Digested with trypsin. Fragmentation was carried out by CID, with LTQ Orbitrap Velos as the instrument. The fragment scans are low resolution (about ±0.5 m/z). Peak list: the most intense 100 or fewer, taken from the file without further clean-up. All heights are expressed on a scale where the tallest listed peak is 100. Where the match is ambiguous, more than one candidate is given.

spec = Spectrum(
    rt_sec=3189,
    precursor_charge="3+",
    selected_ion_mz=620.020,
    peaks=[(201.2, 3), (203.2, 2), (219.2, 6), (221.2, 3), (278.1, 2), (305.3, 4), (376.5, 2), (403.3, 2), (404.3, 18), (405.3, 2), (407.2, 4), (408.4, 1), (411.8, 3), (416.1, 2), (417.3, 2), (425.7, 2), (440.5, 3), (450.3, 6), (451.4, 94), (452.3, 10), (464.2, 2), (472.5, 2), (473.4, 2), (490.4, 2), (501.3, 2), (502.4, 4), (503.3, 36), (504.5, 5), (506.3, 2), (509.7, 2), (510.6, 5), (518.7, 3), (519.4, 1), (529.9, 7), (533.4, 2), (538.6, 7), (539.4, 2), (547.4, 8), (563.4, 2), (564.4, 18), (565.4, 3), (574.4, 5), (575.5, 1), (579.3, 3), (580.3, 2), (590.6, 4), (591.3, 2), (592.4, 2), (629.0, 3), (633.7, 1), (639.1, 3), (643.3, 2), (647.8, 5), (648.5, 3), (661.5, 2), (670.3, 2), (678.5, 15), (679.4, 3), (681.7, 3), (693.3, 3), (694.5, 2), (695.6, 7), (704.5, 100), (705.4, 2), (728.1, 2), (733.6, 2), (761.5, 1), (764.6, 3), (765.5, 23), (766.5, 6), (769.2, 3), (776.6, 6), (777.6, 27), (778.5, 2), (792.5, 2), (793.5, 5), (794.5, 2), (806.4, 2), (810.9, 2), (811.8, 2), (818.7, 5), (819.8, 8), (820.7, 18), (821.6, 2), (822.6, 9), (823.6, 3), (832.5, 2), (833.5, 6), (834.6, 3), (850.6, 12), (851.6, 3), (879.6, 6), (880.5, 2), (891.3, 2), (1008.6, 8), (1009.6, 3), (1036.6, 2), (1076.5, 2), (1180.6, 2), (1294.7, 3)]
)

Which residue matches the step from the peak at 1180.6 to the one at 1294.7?
A residue mass of 114.0, that of asparagine (N), matches the observed gap of 114.1.

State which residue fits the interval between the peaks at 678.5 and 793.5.
The match is aspartate (D): gap 115.0, residue mass 115.0.

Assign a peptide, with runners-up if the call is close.
(itraq8)-VVVYGGEGDNLK(itraq8) (confident)

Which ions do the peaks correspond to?
404.3 -> b1+, 405.3 -> b1+ 13C, 440.5 -> b6++, 451.4 -> y1+, 452.3 -> y1+ 13C, 490.4 -> y6++, 503.3 -> b2+, 504.5 -> b2+ 13C, 533.4 -> b8++, 547.4 -> y8++ or y2-NH3+, 564.4 -> y2+, 565.4 -> y2+ 13C, 574.4 -> a3+, 629.0 -> y9++, 661.5 -> y3-NH3+, 678.5 -> y3+, 679.4 -> y3+ 13C, 704.5 -> b11++, 765.5 -> b4+, 766.5 -> b4+ 13C, 793.5 -> y4+, 794.5 -> y4+ 13C, 822.6 -> b5+, 823.6 -> b5+ 13C, 833.5 -> y5-NH3+, 834.6 -> y5-NH3+ 13C, 850.6 -> y5+, 851.6 -> y5+ 13C, 879.6 -> b6+, 880.5 -> b6+ 13C, 1008.6 -> b7+, 1009.6 -> b7+ 13C, 1036.6 -> y7+, 1180.6 -> b9+, 1294.7 -> b10+

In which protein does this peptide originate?
E3 ubiquitin-protein ligase HECTD3 (Hectd3, F1LVZ9, Rattus norvegicus), residues 310 to 321.

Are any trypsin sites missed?
There are none.